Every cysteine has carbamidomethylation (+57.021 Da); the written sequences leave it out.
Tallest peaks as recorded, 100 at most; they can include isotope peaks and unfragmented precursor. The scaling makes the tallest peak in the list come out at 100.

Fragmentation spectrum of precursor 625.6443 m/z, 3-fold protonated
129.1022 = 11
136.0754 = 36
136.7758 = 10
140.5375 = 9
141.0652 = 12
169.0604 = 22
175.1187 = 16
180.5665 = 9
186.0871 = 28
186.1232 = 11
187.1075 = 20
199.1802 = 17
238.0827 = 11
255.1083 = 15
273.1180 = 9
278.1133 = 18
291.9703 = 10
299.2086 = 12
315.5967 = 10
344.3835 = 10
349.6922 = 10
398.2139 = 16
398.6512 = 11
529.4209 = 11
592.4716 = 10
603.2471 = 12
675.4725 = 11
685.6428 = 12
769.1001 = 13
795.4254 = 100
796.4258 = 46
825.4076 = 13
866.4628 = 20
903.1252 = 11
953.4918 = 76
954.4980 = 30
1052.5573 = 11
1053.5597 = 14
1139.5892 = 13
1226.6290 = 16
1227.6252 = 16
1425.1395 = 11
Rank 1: ANSYNVSSVSAPSWLHR, probability 99%
Modified residues: none
Chemical formula: C82H123N25O26
Matched intensity: 68%
Bonds covered: 10 of 16
Organism: Sparus aurata
Observed mass: 1873.911 Da
Assignments: 136.0754 is imm. Y, 169.0604 is b2-NH3, 175.1187 is y1, 186.0871 is b2, 187.1075 is internal VS, 255.1083 is b3-H2O, 273.1180 is b3, 278.1133 is internal YN, 349.6922 is y5^2, 398.2139 is y6^2, 795.4254 is y6, 796.4258 is y6 13C, 866.4628 is y7, 953.4918 is y8, 954.4980 is y8 13C, 1052.5573 is y9, 1053.5597 is y9 13C, 1139.5892 is y10, 1226.6290 is y11, 1227.6252 is y11 13C

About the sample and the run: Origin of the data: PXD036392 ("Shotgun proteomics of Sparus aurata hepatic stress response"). The sample was taken from Sparus aurata. Sample details: material: liver; trial: overcrowding; time: 54 days. Digestion enzyme: trypsin. Spectra were acquired on Q Exactive.